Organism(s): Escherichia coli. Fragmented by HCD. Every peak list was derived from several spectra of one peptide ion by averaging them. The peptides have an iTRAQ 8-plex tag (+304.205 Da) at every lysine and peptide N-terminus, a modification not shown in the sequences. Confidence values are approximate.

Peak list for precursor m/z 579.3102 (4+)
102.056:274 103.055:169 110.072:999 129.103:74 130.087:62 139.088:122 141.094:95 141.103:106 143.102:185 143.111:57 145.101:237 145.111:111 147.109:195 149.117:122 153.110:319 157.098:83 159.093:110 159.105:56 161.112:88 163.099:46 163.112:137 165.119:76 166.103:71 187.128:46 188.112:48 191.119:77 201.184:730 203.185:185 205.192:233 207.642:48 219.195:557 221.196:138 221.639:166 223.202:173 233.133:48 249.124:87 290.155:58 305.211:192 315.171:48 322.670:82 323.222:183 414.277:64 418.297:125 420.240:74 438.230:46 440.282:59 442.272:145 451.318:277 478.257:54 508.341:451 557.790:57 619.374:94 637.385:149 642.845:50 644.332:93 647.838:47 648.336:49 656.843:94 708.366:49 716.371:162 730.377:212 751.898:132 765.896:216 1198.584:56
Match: HSDWQRPTFAFEGK
Chance of being right: 99%
Explained intensity: 40%
Backbone bonds with an ion: 9 of 13
Source protein: Ribonuclease E (rne, P21513)
Ion assignments: immonium E = 102.056 | immonium H = 110.072 | immonium W = 159.093 | b1++ = 221.639 | tag ion = 305.211 | b3++ = 322.670 | a1 = 414.277 | b8+++ = 438.230 | b1 = 442.272 | y1 = 451.318 | y2 = 508.341 | b6++ = 557.790 | y3-H2O = 619.374 | y3 = 637.385 | b3 = 644.332 | b8-H2O++ = 647.838 | b8-NH3++ = 648.336 | b8++ = 656.843 | b9++ = 730.377 | b10++ = 765.896